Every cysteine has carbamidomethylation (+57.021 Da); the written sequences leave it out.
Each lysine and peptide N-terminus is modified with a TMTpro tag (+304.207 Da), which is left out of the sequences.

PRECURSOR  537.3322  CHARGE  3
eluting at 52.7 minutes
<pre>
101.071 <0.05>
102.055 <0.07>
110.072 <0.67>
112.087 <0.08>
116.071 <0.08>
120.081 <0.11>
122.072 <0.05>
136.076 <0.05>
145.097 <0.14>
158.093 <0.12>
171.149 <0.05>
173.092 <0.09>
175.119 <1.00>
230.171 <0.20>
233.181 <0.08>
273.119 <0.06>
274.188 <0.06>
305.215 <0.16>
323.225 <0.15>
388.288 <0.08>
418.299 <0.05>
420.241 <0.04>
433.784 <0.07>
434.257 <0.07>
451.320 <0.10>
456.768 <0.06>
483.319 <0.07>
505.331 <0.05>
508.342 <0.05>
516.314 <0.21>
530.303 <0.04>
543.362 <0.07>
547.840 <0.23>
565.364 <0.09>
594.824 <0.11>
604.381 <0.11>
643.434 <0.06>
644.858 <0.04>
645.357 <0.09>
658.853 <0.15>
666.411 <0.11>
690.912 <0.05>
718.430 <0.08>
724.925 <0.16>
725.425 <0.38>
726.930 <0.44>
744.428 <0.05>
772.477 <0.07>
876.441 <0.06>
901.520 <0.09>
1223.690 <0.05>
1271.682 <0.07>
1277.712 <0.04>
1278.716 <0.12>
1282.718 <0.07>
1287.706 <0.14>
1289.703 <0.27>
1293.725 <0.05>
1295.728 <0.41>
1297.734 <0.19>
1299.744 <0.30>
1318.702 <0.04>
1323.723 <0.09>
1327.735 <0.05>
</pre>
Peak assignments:
175.119	y1 +R
516.314	y4 +LLD
645.357	y5 +E
744.428	y6 +V
434.257	b1 +E
433.784	b2^2 +K
483.319	b3^2 +V
547.840	b4^2 +E
604.381	b5^2 +L
718.430	b7^2 +LD
158.093	y1-NH3
273.119	y2-NH3
102.055	Imm-E
112.087	Imm-R-NH3
305.215	tag ion
Suggested sequence: EKVELLDR, high, 99%
Modifications: only the fixed ones; Chemical formula: C59[13C]14H126N14[15N]4O21; Calculated mass: 1608.9696 Da; Precursor mass error: +3.2 ppm; Intensity explained: 29%; Cleavages seen: 6 of 7; Taxon: Homo sapiens; Residues whose order the peaks leave open: L6-D7

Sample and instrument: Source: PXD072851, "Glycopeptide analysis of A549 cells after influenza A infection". Protease used: trypsin. The experiment used HCD for fragmentation.